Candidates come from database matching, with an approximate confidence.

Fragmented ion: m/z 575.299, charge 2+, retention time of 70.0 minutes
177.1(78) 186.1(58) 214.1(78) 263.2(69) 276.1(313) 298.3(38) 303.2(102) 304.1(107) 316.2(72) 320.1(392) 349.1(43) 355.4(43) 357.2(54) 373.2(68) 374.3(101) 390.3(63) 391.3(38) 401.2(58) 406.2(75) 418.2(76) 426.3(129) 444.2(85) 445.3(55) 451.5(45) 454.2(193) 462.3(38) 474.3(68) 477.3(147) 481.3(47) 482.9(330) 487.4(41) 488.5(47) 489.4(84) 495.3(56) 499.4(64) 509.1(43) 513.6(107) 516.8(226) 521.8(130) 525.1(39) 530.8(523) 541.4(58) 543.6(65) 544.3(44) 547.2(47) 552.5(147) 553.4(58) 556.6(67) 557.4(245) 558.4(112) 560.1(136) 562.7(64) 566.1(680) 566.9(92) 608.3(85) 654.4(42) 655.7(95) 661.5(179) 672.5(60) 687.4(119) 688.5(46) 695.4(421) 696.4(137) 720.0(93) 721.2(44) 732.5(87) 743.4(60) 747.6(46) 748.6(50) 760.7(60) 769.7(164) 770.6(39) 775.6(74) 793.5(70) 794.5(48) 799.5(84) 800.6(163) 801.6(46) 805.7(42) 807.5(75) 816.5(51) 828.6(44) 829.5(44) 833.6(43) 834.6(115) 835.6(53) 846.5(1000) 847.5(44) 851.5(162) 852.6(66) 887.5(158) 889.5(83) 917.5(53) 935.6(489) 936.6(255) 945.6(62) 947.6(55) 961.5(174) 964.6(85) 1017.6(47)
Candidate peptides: {"(cam)-FVNATGLENK": "75%"}
Neutral mass: 1148.583 Da
Identified fragments: 177.1 (a1), 276.1 (a2), 304.1 (b2), 373.2 (y3-NH3), 401.2 (b3-NH3), 418.2 (b3), 489.4 (b4), 560.1 (y5), 566.1 (precursor-H2O 2+), 661.5 (y6), 732.5 (y7), 743.4 (b7-NH3), 846.5 (y8), 847.5 (y8 iso1), 889.5 (b8), 945.6 (y9)

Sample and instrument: Origin (species): Bacillus subtilis subsp. subtilis str. 168. Conditions of this sample: strain: 168 trp+; material: cells; extract: trypsin digest; method: LTQ Orbitrap Elite, CID. Protease used: trypsin. For these spectra the fragmentation method was CID. Fragment masses are of low resolution, good to about 0.5 m/z.